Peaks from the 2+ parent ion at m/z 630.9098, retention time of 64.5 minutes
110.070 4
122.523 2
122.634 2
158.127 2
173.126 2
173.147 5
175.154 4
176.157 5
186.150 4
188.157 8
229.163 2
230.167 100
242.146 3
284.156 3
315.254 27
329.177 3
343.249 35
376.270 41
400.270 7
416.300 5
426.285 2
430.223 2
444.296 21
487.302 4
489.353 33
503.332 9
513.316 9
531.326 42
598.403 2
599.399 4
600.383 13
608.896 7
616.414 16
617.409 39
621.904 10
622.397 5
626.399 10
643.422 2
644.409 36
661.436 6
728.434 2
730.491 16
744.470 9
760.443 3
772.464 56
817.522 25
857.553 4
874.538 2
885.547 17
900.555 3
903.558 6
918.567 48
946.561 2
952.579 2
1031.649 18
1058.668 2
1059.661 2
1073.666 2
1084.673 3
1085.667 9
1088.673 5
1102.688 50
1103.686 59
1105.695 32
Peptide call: [TMT6plex]-LTSIQLK[TMT6plex] (prob. 99%)
Elemental formula: C52[13C]8H107N11[15N]2O15 | Theoretical neutral mass: 1259.8219 Da | Precursor mass error: -13.3 ppm | Share of listed intensity explained: 71% | Protein: Girdin (Ccdc88a, Q5SNZ0) | Protein positions: 1695-1701 | Species: Mus musculus | Measured neutral mass: 1259.805 Da | Stretches of unproven order: none
Annotation:
110.070 4 none
122.523 2 none
122.634 2 none
158.127 2 none
173.126 2 none
173.147 5 none
175.154 4 none
176.157 5 none
186.150 4 none
188.157 8 none
229.163 2 none
230.167 100 tag ion
242.146 3 int(IQ)
284.156 3 none
315.254 27 a1+
329.177 3 int(SIQ)
343.249 35 b1+
376.270 41 y1+
400.270 7 none
416.300 5 a2+
426.285 2 b2-H2O+
430.223 2 int(TSIQ)
444.296 21 b2+
487.302 4 none
489.353 33 y2+
503.332 9 a3+
513.316 9 b3-H2O+
531.326 42 b3+
598.403 2 none
599.399 4 y3-H2O+
600.383 13 y3-NH3+
608.896 7 none
616.414 16 a4+
617.409 39 y3+
621.904 10 parent-H2O++
622.397 5 parent-NH3++
626.399 10 b4-H2O+
643.422 2 none
644.409 36 b4+
661.436 6 none
728.434 2 none
730.491 16 y4+
744.470 9 a5+
760.443 3 none
772.464 56 b5+
817.522 25 y5+
857.553 4 a6+
874.538 2 none
885.547 17 b6+
900.555 3 y6-H2O+
903.558 6 none
918.567 48 y6+
946.561 2 none
952.579 2 none
1031.649 18 none
1058.668 2 none
1059.661 2 none
1073.666 2 none
1084.673 3 none
1085.667 9 none
1088.673 5 none
1102.688 50 none
1103.686 59 none
1105.695 32 none

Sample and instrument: Derived from Mus musculus. The sample: run type: fraction series; material: striatum; mixed conditions: vehicle + L-dopa and sitagliptin + L-dopa; fraction: fraction 01. The protein sample was treated with trypsin for digestion. Mass spectrometer: Orbitrap Exploris 240. Fragmentation method: HCD.